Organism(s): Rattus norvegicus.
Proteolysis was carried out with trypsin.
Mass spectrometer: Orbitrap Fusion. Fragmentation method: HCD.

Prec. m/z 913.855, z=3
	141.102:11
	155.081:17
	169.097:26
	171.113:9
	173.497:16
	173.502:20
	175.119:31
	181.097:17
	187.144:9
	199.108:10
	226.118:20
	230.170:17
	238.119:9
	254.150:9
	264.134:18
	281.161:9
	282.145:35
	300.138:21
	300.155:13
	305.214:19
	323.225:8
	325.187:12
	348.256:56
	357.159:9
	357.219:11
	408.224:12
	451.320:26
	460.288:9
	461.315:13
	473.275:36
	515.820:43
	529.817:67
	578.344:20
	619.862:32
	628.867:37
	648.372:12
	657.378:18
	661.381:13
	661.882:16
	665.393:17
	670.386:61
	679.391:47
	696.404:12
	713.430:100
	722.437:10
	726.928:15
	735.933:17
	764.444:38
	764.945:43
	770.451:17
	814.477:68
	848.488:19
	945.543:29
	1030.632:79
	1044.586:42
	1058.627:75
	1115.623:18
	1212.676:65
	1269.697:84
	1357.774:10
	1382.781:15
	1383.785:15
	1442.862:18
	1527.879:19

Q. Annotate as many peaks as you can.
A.
141.10,int. PA-CO
155.08,int. GP
169.10,int. PA
171.11,int. GL
175.12,y(1)
181.10,int. PT-H2O
199.11,int. PT
226.12,int. GPA
254.15,int. PGV
282.15,int. PTT-H2O
300.14,int. PAM
300.16,int. PTT
305.21,whole tag
325.19,int. PGVA
357.16,int. GPAM
357.22,y(7)^2+
460.29,y(4)
461.32,b(1)
473.28,b(7)^2+
529.82,b(8)^2+
578.34,b(9)^2+
619.86,b(10)-H2O^2+
628.87,b(10)^2+
670.39,b(11)-H2O^2+
679.39,b(11)^2+
696.40,y(7)-NH3
713.43,y(7)
726.93,b(12)-H2O^2+
735.93,b(12)^2+
764.44,b(13)^2+
764.95,b(13)^2+ iso1
814.48,y(8)
848.49,b(15)^2+
945.54,b(7)
1030.63,a(8)
1044.59,y(10)
1058.63,b(8)
1115.62,y(11)
1212.68,y(12)
1269.70,y(13)
1357.77,b(11)
1382.78,y(14)
1383.79,y(14) iso1
1527.88,b(13)

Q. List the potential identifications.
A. [TMTpro]-RPASTAGLPTTLGPAMVTPGVATIR (prob. 0.99)

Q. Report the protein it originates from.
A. MTSS I-BAR domain containing 1 (Mtss1, A0ABK0LKU5), residues 637 to 661 (other genes whose proteins hold it: 1).

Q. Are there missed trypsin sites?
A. No missed cleavages.

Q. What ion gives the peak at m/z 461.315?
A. The peak at m/z 461.315 is assigned to b(1), which represents the first residue (R), charge 1+.